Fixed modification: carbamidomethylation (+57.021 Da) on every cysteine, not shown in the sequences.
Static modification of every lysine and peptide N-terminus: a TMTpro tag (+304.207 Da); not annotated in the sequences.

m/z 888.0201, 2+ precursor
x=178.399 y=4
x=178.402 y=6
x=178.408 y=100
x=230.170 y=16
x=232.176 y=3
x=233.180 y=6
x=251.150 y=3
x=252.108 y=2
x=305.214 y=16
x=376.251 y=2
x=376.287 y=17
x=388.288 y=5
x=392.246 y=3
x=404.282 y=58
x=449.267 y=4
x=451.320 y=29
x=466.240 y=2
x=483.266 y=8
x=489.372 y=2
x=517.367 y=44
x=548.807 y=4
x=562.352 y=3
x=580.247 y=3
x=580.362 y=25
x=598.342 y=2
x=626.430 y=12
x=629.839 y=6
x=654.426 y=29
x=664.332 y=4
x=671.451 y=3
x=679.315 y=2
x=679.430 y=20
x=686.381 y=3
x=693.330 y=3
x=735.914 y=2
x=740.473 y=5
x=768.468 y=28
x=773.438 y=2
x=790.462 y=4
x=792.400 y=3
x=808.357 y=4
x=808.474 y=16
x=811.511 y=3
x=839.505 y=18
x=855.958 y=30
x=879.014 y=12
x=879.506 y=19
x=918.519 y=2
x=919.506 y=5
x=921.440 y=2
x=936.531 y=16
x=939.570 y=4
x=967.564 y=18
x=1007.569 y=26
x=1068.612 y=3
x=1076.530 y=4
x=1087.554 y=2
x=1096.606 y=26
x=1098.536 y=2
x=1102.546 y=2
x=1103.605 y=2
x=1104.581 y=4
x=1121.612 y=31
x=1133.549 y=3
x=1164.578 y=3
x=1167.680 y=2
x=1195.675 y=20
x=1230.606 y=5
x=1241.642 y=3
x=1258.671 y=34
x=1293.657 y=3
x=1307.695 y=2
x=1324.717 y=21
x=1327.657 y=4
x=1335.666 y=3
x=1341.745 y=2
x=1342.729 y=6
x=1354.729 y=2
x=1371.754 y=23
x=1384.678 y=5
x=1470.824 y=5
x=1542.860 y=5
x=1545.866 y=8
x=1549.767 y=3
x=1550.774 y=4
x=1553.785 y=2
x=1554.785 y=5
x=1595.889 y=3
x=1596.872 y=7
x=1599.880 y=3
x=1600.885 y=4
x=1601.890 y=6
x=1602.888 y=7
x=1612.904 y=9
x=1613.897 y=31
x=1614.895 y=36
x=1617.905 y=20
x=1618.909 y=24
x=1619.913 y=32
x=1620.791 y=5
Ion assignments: 451.320 = y1, 580.362 = y2, 679.430 = y3, 808.474 = y4, 936.531 = y5, 1007.569 = y6, 1121.612 = y7, 1258.671 = y8, 629.839 = y8(2+), 1371.754 = y9, 686.381 = y9(2+), 404.282 = b1, 517.367 = b2, 654.426 = b3, 768.468 = b4, 839.505 = b5, 967.564 = b6, 1096.606 = b7, 548.807 = b7(2+), 1195.675 = b8, 598.342 = b8(2+), 1324.717 = b9, 562.352 = y2-18, 790.462 = y4-18, 918.519 = y5-18, 919.506 = y5-17, 1103.605 = y7-18, 1104.581 = y7-17, 1241.642 = y8-17, 1354.729 = y9-17, 1307.695 = b9-17, 376.287 = a1, 489.372 = a2, 626.430 = a3, 740.473 = a4, 811.511 = a5, 939.570 = a6, 1068.612 = a7, 1167.680 = a8, 879.014 = parent-18(2+), 879.506 = parent-17(2+), 251.150 = internal LH, 252.108 = internal HN, 305.214 = whole tag
Assignment: VLHNAQEVEK (confidence 99%)
Modifications: only the fixed ones | Molecular formula: C66[13C]14H133N17[15N]4O23 | Precursor mass error: +1.2 ppm | Matched intensity: 56% | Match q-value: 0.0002 | Source protein: DNA ligase 3 (LIG3, P49916) | Residues: 454-463 | Precursor neutral mass: 1774.026 Da
Apparently also in the isolation window: SGPPGPPGGPGMPPGGR/2 at m/z 888.46, with 449.267 = b2, 483.266 = y5, 1076.530 = y12, 1133.549 = y13, 1230.606 = y14, 1293.657 = b12, 1327.657 = y15, 1384.678 = y16

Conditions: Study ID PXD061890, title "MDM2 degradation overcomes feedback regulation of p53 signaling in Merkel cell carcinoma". Source species: Homo sapiens. Digestion enzyme: trypsin. The peptide ions were fragmented by HCD; the mass spectrometer was Orbitrap Fusion Lumos.